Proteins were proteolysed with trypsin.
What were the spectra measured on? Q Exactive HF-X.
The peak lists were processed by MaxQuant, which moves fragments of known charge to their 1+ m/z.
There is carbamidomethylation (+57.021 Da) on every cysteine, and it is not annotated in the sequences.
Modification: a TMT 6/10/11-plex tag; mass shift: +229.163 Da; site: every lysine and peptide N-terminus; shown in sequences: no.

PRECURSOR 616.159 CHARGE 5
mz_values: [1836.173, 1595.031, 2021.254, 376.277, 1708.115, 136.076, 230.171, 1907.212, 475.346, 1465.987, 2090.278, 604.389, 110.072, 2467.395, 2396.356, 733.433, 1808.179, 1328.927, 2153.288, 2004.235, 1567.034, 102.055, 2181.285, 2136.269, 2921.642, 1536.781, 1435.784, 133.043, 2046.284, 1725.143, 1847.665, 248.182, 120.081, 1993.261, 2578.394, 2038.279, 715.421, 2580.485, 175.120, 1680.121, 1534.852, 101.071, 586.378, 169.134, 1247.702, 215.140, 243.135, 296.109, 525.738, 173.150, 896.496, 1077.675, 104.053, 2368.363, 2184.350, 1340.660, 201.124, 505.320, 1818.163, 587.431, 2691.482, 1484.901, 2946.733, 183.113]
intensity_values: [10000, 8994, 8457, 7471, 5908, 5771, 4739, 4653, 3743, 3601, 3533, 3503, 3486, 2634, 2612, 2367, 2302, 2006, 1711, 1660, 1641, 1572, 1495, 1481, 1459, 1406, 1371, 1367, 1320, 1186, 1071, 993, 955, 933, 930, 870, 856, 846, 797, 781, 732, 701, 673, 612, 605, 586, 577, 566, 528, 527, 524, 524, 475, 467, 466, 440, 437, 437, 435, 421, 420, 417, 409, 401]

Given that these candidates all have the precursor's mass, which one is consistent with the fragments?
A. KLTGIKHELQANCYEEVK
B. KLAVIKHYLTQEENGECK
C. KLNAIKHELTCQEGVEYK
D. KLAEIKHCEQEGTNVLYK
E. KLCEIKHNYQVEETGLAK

A, namely KLTGIKHELQANCYEEVK.

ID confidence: 0.99
Fragment ions: 101.071 is imm Q, 102.055 is imm E, 110.072 is imm H, 133.043 is imm C(cam), 136.076 is imm Y, 215.140 is int. LT, 230.171 is intact tag, 243.135 is int. EL, 376.277 is y1, 475.346 is y2, 586.378 is y3-H2O, 587.431 is b1, 604.389 is y3, 715.421 is y4-H2O, 733.433 is y4, 896.496 is y5, 1328.927 is b6, 1465.987 is b7, 1567.034 is a8, 1595.031 is b8, 1680.121 is a9, 1708.115 is b9, 1808.179 is a10, 1818.163 is b10-H2O, 1836.173 is b10, 1907.212 is b11, 1993.261 is a12, 2004.235 is b12-NH3, 2021.254 is b12, 2153.288 is a13, 2181.285 is b13